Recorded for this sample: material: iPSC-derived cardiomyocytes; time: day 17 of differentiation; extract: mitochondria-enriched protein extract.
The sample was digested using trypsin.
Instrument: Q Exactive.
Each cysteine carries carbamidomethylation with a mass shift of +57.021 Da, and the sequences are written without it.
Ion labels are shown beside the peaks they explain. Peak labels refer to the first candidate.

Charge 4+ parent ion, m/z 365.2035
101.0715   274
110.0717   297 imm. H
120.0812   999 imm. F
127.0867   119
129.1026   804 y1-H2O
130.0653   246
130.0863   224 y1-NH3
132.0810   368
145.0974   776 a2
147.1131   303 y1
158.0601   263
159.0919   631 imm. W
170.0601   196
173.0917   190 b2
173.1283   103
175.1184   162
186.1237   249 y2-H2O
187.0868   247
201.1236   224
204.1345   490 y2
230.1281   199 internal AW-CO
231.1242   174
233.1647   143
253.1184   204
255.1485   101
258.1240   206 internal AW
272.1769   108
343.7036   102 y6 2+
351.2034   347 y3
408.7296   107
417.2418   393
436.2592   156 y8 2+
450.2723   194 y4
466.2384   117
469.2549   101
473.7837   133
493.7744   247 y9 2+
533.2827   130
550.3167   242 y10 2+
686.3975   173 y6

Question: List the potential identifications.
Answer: TAWLDGKHVVFGK
Reliability: 99%

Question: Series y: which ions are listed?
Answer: y1, y2, y3, y4, y6, y8, y9 and y10.

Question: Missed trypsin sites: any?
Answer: 1 altogether: after K7.

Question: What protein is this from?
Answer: Peptidyl-prolyl cis-trans isomerase B (PPIB, P23284, Homo sapiens), residues 159 to 171.

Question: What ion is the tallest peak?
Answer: m/z 120.0812 is assigned as imm. F, that is, the immonium ion of phenylalanine.